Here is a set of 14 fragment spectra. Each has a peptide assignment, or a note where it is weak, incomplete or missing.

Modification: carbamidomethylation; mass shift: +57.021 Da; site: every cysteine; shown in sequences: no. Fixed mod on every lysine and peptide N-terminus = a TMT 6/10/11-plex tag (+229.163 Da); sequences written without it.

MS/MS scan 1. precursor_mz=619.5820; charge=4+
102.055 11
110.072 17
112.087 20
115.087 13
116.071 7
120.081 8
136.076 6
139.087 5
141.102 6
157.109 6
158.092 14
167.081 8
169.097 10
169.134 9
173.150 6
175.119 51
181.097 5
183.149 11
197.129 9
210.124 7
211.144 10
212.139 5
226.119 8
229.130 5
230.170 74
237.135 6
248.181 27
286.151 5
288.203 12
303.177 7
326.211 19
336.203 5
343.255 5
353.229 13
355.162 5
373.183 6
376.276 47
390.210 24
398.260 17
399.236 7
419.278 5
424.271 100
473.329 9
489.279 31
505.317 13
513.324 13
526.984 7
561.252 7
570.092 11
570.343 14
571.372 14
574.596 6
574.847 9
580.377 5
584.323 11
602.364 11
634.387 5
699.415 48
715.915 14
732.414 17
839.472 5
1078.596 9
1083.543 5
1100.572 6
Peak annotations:
112.087	Imm-R-NH3
141.102	int(AP-CO)
157.109	y1-H2O
158.092	y1-NH3
169.097	int(AP)
169.134	int(PV-CO)
175.119	y1
183.149	int(PI-CO)
197.129	int(PV)
211.144	int(PI)
229.130	y2-NH3
230.170	tag ion
286.151	y3-NH3
303.177	y3
326.211	b4 2+
353.229	int(PVR)
373.183	y4-NH3
390.210	y4
398.260	b2
424.271	b6-H3PO4 2+
489.279	y5
602.364	y6
634.387	b4-NH3
699.415	y7
715.915	y15-H3PO4 2+
839.472	y9-H3PO4
1078.596	y12-H3PO4
Rank 1: PAPRLT[Phospho]PVRPAAAS[Phospho]PIVSGAR at M+2
Conf.: 0.99
Elemental formula: C100[13C]4H180N31[15N]O33P2
Backbone bonds with an ion: 8 of 20
Taxon: Homo sapiens

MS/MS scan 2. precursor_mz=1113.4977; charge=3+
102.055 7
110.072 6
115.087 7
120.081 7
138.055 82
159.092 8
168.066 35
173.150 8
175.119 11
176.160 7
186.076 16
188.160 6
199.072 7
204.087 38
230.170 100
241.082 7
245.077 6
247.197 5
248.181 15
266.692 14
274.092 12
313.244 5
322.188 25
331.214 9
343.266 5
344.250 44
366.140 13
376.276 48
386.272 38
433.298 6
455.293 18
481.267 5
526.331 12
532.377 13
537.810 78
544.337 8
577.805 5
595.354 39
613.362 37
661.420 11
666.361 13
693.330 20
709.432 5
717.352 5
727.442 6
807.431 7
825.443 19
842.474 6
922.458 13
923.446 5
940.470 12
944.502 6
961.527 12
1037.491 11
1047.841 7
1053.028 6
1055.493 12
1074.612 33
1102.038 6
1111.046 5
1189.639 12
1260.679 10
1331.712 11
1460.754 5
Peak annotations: none
Rank 1: unassigned

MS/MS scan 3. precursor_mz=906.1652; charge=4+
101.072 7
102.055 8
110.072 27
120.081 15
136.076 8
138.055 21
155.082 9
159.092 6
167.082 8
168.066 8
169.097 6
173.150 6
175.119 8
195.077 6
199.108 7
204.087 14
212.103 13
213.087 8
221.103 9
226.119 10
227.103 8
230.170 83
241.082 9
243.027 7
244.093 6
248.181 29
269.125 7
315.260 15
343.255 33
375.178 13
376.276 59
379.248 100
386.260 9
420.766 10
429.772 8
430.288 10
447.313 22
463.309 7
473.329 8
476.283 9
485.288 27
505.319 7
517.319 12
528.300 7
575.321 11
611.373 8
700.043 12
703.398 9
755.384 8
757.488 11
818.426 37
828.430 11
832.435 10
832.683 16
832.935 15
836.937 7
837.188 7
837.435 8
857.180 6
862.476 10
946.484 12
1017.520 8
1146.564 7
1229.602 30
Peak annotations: none
Rank 1: no peptide assigned

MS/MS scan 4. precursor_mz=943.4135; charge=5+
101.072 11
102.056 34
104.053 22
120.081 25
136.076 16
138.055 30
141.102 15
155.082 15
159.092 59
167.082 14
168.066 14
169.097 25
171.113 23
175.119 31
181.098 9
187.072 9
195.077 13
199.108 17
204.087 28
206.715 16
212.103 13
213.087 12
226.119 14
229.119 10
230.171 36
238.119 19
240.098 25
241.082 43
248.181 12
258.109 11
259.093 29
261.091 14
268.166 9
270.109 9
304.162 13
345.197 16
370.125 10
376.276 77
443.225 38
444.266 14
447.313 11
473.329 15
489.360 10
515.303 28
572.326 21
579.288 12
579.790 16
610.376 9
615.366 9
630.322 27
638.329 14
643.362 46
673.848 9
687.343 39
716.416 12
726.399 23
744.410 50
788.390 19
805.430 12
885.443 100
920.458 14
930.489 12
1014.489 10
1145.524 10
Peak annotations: none
Rank 1: no peptide assigned

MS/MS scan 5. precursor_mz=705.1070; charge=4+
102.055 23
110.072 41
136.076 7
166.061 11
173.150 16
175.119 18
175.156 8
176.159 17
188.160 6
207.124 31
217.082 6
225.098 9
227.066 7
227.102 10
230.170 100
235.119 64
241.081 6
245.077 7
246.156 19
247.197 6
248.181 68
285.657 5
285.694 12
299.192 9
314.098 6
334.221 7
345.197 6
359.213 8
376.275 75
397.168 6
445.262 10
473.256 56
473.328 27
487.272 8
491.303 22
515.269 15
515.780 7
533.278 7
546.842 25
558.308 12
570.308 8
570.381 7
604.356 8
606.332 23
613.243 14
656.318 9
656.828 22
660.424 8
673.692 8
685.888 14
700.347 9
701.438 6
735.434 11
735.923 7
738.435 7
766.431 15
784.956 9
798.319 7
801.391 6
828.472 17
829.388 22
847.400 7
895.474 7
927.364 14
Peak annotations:
102.055	Imm-E
110.072	Imm-H
136.076	Imm-Y
230.170	tag ion
376.275	y1
397.168	b1
515.269	b3-H3PO4
546.842	y6 2+
604.356	y7 2+
613.243	b3
685.888	y8 2+
784.956	y10 2+
798.319	b5
828.472	y11 2+
829.388	b6-H3PO4
927.364	b6
Rank 1: S[Phospho]TDGQEPHSVVYDTSNGKK at M+1
Conf.: 0.80
Other contenders: ST[Phospho]DGQEPHSVVYDTSNGKK at M+1 [0.20]
These differ only in where the modification sits.
Taxon: Homo sapiens

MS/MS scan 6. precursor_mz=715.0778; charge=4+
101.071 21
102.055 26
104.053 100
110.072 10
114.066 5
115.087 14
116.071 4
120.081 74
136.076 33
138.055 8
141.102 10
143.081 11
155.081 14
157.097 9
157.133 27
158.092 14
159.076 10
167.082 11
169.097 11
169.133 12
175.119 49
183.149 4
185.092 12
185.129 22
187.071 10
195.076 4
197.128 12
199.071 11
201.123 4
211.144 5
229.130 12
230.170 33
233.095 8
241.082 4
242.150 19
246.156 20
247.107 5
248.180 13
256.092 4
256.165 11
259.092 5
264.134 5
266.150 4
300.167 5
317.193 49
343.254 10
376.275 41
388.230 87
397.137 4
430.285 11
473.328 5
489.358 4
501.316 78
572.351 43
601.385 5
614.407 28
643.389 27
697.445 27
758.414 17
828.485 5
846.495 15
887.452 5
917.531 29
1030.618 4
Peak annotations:
101.071	Imm-Q
102.055	Imm-E
104.053	Imm-M
115.087	int(AA-CO)
136.076	Imm-Y
143.081	int(AA)
157.133	int(AI-CO)
158.092	y1-NH3
159.076	int(SA)
175.119	y1
185.129	int(AI)
187.071	int(DA)
229.130	y2-NH3
230.170	tag ion
233.095	int(TM)
241.082	int(EE-H2O)
242.150	int(LQ)
246.156	y2
256.165	int(AAL)
259.092	int(EE)
300.167	y3-NH3
317.193	y3
343.254	b1
388.230	y4
430.285	b2
473.328	a3
572.351	y6
614.407	b4
643.389	y7
697.445	b5-H2O
758.414	y8
828.485	b6-H2O
846.495	b6
887.452	y9
917.531	b7
1030.618	b8
Rank 1: LSAITMALQYGS[Phospho]ES[Phospho]EEDAALAAAR
Conf.: 0.75
Other contenders: LSAITMALQY[Phospho]GS[Phospho]ESEEDAALAAAR [0.15]; LSAITMALQY[Phospho]GSES[Phospho]EEDAALAAAR [0.10]
These differ only in where the modification sits.
Taxon: Homo sapiens

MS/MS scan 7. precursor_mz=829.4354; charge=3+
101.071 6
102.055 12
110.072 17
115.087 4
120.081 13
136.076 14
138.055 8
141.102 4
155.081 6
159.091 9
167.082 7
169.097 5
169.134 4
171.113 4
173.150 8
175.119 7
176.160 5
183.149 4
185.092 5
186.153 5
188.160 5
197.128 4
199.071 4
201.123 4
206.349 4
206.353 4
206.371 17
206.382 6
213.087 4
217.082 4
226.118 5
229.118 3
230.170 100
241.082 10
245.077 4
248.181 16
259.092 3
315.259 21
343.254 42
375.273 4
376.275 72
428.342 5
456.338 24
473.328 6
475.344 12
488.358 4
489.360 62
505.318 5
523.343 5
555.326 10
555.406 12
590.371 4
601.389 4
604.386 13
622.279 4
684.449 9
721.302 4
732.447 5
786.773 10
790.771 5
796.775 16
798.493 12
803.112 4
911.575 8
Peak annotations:
101.071	Imm-Q
102.055	Imm-E
159.091	Imm-W
201.123	int(LS)
229.118	int(VE)
230.170	tag ion
315.259	a1
343.254	b1
376.275	y1
428.342	a2
456.338	b2
489.360	y2
555.406	b3
604.386	y3
684.449	b4
732.447	y4
796.775	precursor-H3PO4 3+
798.493	b5
911.575	b6
Rank 1: LIVENLSSRCS[Phospho]WQDLK
Conf.: 0.50
Other contenders: LIVENLSS[Phospho]RCSWQDLK [0.25]; LIVENLS[Phospho]SRCSWQDLK [0.25]
These differ only in where the modification sits.

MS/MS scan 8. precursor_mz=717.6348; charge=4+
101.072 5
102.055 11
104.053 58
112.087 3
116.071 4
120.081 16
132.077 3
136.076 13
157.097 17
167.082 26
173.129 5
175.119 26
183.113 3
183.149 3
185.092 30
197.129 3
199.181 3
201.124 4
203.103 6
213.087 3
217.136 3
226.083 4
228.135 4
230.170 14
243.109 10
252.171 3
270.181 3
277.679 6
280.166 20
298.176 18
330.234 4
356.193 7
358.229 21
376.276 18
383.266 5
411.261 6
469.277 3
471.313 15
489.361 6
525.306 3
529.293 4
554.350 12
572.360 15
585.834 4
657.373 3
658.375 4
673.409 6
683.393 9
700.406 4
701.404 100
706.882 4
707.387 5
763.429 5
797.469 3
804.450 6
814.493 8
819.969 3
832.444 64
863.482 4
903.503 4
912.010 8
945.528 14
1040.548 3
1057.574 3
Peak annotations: none
Rank 1: unidentified

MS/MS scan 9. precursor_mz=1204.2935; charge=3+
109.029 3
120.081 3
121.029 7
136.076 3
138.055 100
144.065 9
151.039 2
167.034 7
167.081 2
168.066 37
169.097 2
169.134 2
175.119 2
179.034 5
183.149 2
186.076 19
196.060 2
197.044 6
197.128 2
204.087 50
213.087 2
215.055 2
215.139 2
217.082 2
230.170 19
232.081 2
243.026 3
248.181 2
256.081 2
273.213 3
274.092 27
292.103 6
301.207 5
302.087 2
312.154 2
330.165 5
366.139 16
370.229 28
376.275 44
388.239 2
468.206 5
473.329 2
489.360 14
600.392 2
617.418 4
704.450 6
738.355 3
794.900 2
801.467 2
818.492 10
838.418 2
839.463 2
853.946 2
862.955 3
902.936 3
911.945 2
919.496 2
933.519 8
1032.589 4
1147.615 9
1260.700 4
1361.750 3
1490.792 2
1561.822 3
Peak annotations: none
Rank 1: no peptide assigned

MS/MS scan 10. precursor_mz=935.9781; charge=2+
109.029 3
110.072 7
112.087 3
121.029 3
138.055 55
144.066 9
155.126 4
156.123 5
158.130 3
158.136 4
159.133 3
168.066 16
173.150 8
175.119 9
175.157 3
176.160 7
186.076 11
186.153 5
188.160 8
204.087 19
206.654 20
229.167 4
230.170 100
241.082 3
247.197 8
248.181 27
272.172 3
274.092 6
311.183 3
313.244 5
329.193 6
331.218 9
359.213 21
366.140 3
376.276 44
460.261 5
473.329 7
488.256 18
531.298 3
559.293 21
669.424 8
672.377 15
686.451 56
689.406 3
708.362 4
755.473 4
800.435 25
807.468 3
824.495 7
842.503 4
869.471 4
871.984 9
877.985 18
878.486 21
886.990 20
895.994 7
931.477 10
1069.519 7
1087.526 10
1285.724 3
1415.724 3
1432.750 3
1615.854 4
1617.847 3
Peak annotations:
112.087	Imm-R-NH3
230.170	tag ion
311.183	int(PGR)
331.218	a1
359.213	b1
376.276	y1
460.261	a2
488.256	b2
531.298	a3
559.293	b3
669.424	y4-NH3
672.377	b4
686.451	y4
755.473	y5-H3PO4
800.435	b5
842.503	y6-H3PO4
886.990	precursor-H3PO4 2+
931.477	b6
1087.526	b8-H3PO4
1285.724	y10-H3PO4
Rank 1: EEALQMSS[Phospho]PGRK
Conf.: 0.95
Elemental formula: C70[13C]8H134N19[15N]2O27PS
Backbone bonds with an ion: 8 of 11
Taxon: Homo sapiens

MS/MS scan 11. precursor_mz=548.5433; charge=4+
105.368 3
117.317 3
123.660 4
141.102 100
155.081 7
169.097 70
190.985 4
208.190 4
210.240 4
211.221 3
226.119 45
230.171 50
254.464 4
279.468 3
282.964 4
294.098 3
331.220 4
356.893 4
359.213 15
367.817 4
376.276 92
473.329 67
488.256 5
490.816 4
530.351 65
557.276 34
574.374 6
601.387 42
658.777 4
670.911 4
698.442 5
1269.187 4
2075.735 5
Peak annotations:
141.102	int(PA-CO)
155.081	int(GP)
169.097	int(PA)
226.119	int(PAG)
230.171	tag ion
331.220	a1
359.213	b1
376.276	y1
473.329	y2
488.256	b2
530.351	y3
557.276	b3-H3PO4
601.387	y4
698.442	y5
Rank 1: EES[Phospho]PTRINGSIPAGPK
Conf.: 0.90
Other contenders: EESPTRINGS[Phospho]IPAGPK [0.05]
These differ only in where the modification sits.
Elemental formula: C86[13C]8H158N23[15N]2O32P
Backbone bonds with an ion: 7 of 15
Taxon: Homo sapiens

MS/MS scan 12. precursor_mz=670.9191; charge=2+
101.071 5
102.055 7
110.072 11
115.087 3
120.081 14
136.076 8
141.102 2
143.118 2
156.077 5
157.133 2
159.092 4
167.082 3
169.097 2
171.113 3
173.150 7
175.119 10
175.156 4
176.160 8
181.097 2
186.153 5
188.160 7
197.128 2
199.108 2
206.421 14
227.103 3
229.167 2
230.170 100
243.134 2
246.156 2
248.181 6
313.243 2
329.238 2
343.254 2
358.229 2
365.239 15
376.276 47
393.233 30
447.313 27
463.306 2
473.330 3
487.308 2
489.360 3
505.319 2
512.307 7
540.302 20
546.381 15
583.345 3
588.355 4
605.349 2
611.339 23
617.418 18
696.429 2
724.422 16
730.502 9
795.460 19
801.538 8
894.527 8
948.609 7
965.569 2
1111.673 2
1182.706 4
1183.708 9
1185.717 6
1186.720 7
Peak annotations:
101.071	Imm-Q
120.081	Imm-F
136.076	Imm-Y
230.170	tag ion
365.239	a1
376.276	y1
393.233	b1
489.360	y2
512.307	a2
540.302	b2
583.345	a3
611.339	b3
617.418	y3
696.429	a4
724.422	b4
730.502	y4
801.538	y5
948.609	y6
965.569	b6
Rank 1: YFALQLK
Conf.: 0.99
Elemental formula: C60[13C]8H107N11[15N]2O14
Backbone bonds with an ion: 6 of 6
Taxon: Homo sapiens

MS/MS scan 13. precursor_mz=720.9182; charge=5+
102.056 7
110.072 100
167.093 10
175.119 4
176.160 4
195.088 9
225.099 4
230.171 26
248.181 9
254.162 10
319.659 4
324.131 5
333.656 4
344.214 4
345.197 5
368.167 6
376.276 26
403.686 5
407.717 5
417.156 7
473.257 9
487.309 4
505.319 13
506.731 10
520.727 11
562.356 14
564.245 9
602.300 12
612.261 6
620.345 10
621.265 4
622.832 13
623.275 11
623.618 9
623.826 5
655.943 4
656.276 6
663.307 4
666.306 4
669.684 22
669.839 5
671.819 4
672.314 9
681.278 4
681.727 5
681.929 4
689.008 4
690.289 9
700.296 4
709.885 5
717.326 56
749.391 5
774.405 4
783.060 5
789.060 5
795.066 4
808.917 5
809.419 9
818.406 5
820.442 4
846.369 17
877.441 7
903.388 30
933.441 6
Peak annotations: none
Rank 1: unidentified

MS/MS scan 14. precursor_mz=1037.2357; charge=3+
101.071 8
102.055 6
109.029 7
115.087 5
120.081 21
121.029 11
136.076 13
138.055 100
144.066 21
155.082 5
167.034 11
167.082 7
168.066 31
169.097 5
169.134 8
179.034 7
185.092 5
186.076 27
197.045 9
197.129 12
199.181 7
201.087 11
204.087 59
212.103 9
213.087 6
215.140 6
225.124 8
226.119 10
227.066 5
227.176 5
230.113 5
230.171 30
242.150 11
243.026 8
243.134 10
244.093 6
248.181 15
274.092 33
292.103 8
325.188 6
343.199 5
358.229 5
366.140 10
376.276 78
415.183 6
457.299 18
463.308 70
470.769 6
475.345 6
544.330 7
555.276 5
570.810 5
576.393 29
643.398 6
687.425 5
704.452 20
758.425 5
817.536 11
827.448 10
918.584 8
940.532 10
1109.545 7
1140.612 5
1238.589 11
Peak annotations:
101.071	Imm-Q
102.055	Imm-E
230.171	tag ion
242.150	int(GAL)
244.093	int(DGA)
325.188	int(LQT-H2O)
343.199	int(LQT)
358.229	b2
376.276	y1
415.183	int(LEDG)
457.299	b3
463.308	y2
544.330	b4
576.393	y3
643.398	b5
687.425	y4-NH3
704.452	y4
758.425	b6
817.536	y5
827.448	b7-H3PO4
918.584	y6
940.532	b8-H3PO4
1109.545	b9
1140.612	b10-H3PO4
1238.589	b10
Rank 1: GAVSVDS[Phospho]LAELEDGALLLQTLQLSK at M+1
Conf.: 0.99
Elemental formula: C128[13C]8H233N30[15N]2O47P
Backbone bonds with an ion: 13 of 24
Taxon: Homo sapiens

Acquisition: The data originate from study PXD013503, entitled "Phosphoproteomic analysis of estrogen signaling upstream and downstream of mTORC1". Sample species: Homo sapiens. Cells digested with trypsin, TMT-labelled, phosphopeptide-enriched and fractionated; LC-MS/MS on a Q Exactive. Instrument for these spectra: Q Exactive.